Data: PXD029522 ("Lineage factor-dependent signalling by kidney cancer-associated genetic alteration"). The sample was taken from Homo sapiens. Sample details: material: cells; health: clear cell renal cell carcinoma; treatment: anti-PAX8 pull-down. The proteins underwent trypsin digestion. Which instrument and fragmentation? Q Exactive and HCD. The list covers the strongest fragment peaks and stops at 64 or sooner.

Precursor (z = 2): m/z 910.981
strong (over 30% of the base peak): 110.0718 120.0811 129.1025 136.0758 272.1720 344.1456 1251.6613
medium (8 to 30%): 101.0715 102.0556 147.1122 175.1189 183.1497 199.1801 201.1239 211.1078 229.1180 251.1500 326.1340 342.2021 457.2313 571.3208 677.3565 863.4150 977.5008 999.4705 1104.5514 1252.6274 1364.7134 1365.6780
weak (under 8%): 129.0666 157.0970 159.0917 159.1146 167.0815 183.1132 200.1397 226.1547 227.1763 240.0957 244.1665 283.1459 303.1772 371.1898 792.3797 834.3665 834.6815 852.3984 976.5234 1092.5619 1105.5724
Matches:
1) EVDILFQLADLYEPR [almost certain, 99%]
Calculated monoisotopic mass: 1819.9356 Da
Bonds covered: 11 of 14
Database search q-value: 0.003
Protein: Electrogenic aspartate/glutamate antiporter SLC25A13, mitochondrial (SLC25A13, Q9UJS0)
Protein positions: 268-282
Neutral mass: 1819.947 Da
Matched peaks: y1+ = 175.1189, y2+ = 272.1720, y5+ = 677.3565, y6+ = 792.3797, y7+ = 863.4150, y8+ = 976.5234, y9+ = 1104.5514, y10+ = 1251.6613, y11+ = 1364.7134, b2+ = 229.1180, b3+ = 344.1456, b4+ = 457.2313, b2-H2O+ = 211.1078, b3-H2O+ = 326.1340, a1+ = 102.0556, a2+ = 201.1239, internal IL-CO = 199.1801, internal IL = 227.1763, internal DIL = 342.2021, imm(Q) = 101.0715, imm(F) = 120.0811, imm(Y) = 136.0758